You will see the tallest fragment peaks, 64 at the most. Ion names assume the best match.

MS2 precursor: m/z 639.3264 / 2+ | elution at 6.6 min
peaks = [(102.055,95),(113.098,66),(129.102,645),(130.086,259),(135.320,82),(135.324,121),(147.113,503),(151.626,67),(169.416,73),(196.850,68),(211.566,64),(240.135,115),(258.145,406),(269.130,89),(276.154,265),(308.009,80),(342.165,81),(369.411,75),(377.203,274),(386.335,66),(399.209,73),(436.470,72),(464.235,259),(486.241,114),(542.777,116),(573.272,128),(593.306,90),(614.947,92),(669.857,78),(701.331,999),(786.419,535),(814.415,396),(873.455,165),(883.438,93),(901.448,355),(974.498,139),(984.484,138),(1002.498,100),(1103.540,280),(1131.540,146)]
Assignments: 147.113 y1; 276.154 y2; 377.203 y3; 464.235 y4; 399.209 b3; 486.241 b4; 573.272 b5; 701.331 b6; 814.415 b7; 901.448 b8; 1002.498 b9; 1131.540 b10; 129.102 y1-H2O; 130.086 y1-NH3; 258.145 y2-H2O; 1103.540 y10-H2O; 342.165 b6-H2O^2+; 883.438 b8-H2O; 984.484 b9-H2O; 786.419 a7; 873.455 a8; 974.498 a9; 102.055 imm. E
Proposed peptide: RNQSSQISTEK
ID confidence: 0.99
Runners-up: n/a
Modified residues: none | Chemical formula: C50H88N18O21 | Theoretical neutral mass: 1276.6371 Da | Error: +0.9 ppm | Intensity explained: 82% | Backbone bonds with an ion: 8 of 10 | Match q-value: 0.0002 | Source protein: Rho-associated protein kinase 2 (Rock2, P70336) | Protein positions: 546-556 | Organism: Mus musculus | Observed mass: 1276.638 Da

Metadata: Taxon: Mus musculus. Recorded for this sample: fraction: SAX fraction pH 11. Protein digestion was performed with trypsin. Tandem mass spectra were obtained by HCD.